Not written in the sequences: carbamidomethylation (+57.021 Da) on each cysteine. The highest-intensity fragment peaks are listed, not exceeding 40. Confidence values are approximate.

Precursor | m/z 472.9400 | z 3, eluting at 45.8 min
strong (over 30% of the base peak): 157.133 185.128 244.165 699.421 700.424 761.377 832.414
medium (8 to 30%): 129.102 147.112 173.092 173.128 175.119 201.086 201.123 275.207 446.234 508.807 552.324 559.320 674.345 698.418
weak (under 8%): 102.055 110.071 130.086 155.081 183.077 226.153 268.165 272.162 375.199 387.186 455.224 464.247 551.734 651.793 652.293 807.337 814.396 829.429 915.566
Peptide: EAISTGGLLKGDKK
Probability: 90%
Modifications: none
Intensity explained: 18%
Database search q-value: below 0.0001
Residues the ladder does not order: E1-A2, G6-D12
Peaks accounted for: 147.112 (y1); 275.207 (y2); 915.566 (y9); 508.807 (y10(2+)); 552.324 (y11(2+)); 201.086 (b2); 129.102 (y1-H2O); 130.086 (y1-NH3); 183.077 (b2-H2O); 102.055 (a1); 173.092 (a2)
Likely also present: IASDIAEAR, 2+, precursor 473.25. Ions: 175.119 (y1); 185.128 (b2); 272.162 (b3); 375.199 (y3); 387.186 (b4); 446.234 (y4); 559.320 (y5); 674.345 (y6); 761.377 (y7); 832.414 (y8)

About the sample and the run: Proteolysis: trypsin. Recorded with HCD fragmentation (instrument: Orbitrap Exploris 480).